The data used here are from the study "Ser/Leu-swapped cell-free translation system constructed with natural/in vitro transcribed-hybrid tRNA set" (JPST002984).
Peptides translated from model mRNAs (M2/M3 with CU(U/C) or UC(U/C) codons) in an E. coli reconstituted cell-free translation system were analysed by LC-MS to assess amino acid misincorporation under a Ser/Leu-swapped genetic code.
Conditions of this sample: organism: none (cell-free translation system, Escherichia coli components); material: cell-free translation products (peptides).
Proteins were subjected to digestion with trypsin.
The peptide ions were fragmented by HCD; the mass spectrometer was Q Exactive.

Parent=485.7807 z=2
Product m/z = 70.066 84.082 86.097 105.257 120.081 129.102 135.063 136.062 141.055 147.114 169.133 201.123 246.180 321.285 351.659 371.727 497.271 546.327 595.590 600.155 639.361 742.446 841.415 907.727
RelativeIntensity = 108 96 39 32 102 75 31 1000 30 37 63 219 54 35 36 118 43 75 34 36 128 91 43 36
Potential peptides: {"DLPVGKDVK": 0.99}
Modified residues: none | Chemical formula: C43H75N11O14 | Precursor mass error: -2.7 ppm | Matched intensity: 37% | Cleavages seen: 4 of 8 | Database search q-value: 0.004 | Measured neutral mass: 969.547 Da | Order taken from the database: D1-L2, P3-V4, G5-D7
Fragment assignments: 70.07 imm P, 84.08 imm K-NH3, 86.10 imm L/I, 129.10 y1-H2O, 147.11 y1, 201.12 a2, 246.18 y2, 371.73 y7^2, 497.27 PVGKD internal, 546.33 y5, 742.45 y7